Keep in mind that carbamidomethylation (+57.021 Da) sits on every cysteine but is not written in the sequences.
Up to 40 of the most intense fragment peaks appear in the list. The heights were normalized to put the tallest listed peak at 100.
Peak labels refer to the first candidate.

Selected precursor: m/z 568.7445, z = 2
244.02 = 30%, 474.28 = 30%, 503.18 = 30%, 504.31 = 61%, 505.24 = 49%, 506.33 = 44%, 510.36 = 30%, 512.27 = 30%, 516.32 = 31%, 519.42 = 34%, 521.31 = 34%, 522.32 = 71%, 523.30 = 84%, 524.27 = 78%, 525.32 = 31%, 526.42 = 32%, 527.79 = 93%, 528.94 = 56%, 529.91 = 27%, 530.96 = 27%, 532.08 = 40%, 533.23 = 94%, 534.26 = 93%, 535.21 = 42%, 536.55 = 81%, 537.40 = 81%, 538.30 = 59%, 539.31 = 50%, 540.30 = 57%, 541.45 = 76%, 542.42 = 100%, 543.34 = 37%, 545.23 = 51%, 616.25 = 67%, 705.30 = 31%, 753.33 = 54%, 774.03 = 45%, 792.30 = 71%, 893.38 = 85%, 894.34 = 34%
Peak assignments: y4 = 503.18; y6 +SD = 705.30; y7 +S = 792.30; y8 +T = 893.38; b2 +NE = 244.02; y8 13C = 894.34
Leading candidate: NETSSDQAER (high, 90%)
Formula: C42H69N15O22
Monoisotopic mass: 1135.4742 Da
Intensity explained: 13%
Bonds covered: 4 of 9
Source protein: Phosphoglycerate kinase (TCDM_04469, V5BGD8)
Residues: 204-213
Organism: Trypanosoma cruzi
Order taken from the database: N1-E2, S5-D6, Q7-R10

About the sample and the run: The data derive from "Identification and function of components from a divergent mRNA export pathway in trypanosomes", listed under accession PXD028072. Derived from Trypanosoma cruzi Dm28c. Sample details: strain: Dm28c; genotype: wild type. The enzyme used for digestion was trypsin. The instrument used was LTQ Orbitrap XL ETD. MS2 resolution: low (0.5 m/z tolerance).